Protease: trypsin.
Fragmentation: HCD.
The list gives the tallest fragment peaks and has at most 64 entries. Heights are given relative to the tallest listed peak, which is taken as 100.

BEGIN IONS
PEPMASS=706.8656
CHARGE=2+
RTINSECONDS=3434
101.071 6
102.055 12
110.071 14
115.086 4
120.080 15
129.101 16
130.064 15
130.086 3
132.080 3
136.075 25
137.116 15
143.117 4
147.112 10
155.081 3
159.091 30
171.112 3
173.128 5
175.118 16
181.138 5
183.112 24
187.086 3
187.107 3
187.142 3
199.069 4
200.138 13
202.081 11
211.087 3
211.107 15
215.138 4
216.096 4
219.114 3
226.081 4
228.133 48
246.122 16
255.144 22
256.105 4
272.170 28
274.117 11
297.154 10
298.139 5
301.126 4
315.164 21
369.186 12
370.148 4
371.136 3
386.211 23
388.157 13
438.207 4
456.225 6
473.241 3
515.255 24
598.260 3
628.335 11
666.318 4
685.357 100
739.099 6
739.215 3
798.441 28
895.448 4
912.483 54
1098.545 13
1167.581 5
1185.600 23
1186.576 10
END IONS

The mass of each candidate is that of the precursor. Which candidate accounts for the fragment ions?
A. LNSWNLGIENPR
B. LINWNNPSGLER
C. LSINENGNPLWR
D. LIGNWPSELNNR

(A)

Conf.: 0.99
Fragment assignments: y6 at 685.357, y8 at 912.483, b2 at 228.133, Imm-W at 159.091, y2 at 272.170, y7 at 798.441, y4 at 515.255, y10 at 1185.600, y3 at 386.211, y2-NH3 at 255.144, b3 at 315.164, y1 at 175.118, internal SW-CO at 246.122, b2-NH3 at 211.107, internal NSW at 388.157, a2 at 200.138, Imm-E at 102.055, y3-NH3 at 369.186, y5 at 628.335, internal NS at 202.081, internal SW at 274.117, b3-H2O at 297.154, y10-H2O at 1167.581, b3-NH3 at 298.139, internal NSW-H2O at 370.148, internal WN at 301.126, internal LG-CO at 143.117, internal SW-H2O at 256.105, internal LG at 171.112, b5-NH3 at 598.260